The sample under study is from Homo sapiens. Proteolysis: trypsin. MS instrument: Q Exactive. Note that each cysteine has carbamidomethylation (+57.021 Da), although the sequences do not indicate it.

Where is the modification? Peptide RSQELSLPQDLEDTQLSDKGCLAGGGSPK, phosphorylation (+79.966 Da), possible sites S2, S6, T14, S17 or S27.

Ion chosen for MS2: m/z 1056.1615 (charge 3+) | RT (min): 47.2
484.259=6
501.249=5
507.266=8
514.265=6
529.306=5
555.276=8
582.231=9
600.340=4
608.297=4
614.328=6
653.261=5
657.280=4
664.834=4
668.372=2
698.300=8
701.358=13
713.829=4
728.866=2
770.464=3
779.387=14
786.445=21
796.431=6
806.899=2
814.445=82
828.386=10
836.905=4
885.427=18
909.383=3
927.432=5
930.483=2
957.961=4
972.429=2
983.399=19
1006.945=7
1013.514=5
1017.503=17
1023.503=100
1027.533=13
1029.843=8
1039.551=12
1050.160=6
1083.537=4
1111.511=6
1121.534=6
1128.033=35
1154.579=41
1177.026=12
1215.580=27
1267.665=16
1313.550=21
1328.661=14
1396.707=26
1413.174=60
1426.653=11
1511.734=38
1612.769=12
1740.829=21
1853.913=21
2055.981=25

Checked against y6+ at 582.231, y10+ at 983.399 and b18+ at 2055.981: S27 fits, no fit for S17. y13+ at 1313.550, b15+ at 1740.829 and b18+ at 2055.981 will fit S27 but will not fit T14. The assignment to S27 agrees with b7+ at 814.445, b10+ at 1154.579 and b13+ at 1511.734, while the assignment to S6 does not. Site assignment: S27 (RSQELSLPQDLEDTQLSDKGCLAGGGS(+79.97)PK).

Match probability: 0.99
Peak labels: 582.231 -> y6+ | 653.261 -> y7+ | 983.399 -> y10+ | 1111.511 -> y11+ | 1313.550 -> y13+ | 657.280 -> y13++ | 1426.653 -> y14+ | 713.829 -> y14++ | 828.386 -> y16++ | 1006.945 -> y19++ | 1177.026 -> y22++ | 501.249 -> b4+ | 614.328 -> b5+ | 701.358 -> b6+ | 814.445 -> b7+ | 1039.551 -> b9+ | 1154.579 -> b10+ | 1267.665 -> b11+ | 1396.707 -> b12+ | 1511.734 -> b13+ | 1612.769 -> b14+ | 806.899 -> b14++ | 1740.829 -> b15+ | 1853.913 -> b16+ | 2055.981 -> b18+ | 484.259 -> y6-H3PO4+ | 668.372 -> y8-H3PO4+ | 885.427 -> y10-H3PO4+ | 1013.514 -> y11-H3PO4+ | 507.266 -> y11-H3PO4++ | 1215.580 -> y13-H3PO4+ | 608.297 -> y13-H3PO4++ | 1328.661 -> y14-H3PO4+ | 664.834 -> y14-H3PO4++ | 728.866 -> y15-H3PO4++ | 779.387 -> y16-H3PO4++ | 836.905 -> y17-H3PO4++ | 957.961 -> y19-H3PO4++ | 1128.033 -> y22-H3PO4++ | 796.431 -> b7-H2O+ | 1083.537 -> b19-H2O++ | 1413.174 -> b27-H3PO4++ | 786.445 -> a7+ | 1023.503 -> parent-H3PO4+++ | 1050.160 -> parent-H2O+++ | 698.300 -> internal PQDLED